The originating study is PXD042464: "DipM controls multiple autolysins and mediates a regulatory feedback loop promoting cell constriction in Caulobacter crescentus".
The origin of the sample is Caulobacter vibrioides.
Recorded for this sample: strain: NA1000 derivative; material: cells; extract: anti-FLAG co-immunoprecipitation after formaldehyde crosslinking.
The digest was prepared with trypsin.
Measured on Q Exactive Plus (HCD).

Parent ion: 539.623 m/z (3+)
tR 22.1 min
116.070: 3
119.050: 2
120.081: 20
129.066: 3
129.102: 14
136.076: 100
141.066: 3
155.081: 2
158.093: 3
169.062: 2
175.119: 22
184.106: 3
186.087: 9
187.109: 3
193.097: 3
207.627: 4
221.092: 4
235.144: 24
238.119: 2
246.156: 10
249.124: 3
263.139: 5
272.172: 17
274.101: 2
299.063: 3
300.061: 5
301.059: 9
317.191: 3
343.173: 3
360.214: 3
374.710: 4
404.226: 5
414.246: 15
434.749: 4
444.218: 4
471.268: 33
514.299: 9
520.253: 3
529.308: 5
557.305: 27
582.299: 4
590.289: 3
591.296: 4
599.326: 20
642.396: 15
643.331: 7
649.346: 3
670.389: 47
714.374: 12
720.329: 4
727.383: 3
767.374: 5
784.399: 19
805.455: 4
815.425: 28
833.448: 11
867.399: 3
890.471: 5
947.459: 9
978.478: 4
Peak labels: {"Imm-Y": 136.076, "int GP": 155.081, "y(1)-NH3": 158.093, "y(1)": 175.119, "int GQ": 186.087, "int YG-CO": 193.097, "y(4)^2": 207.627, "int YG": 221.092, "y(2)": 246.156, "y(3)": 317.191, "b(3)": 343.173, "y(4)": 414.246, "b(4)": 444.218, "y(5)": 471.268, "a(5)": 529.308, "b(5)": 557.305, "y(6)-NH3": 582.299, "y(6)": 599.326, "a(6)": 642.396, "b(6)": 670.389, "y(7)": 727.383, "y(8)-NH3": 767.374, "y(8)": 784.399, "a(7)": 805.455, "b(7)": 833.448, "b(8)": 890.471, "y(9)": 947.459}
Likeliest peptide: RADTLLYGQQGPAAR
Match confidence: moderate, 75%
Close rivals: none in contention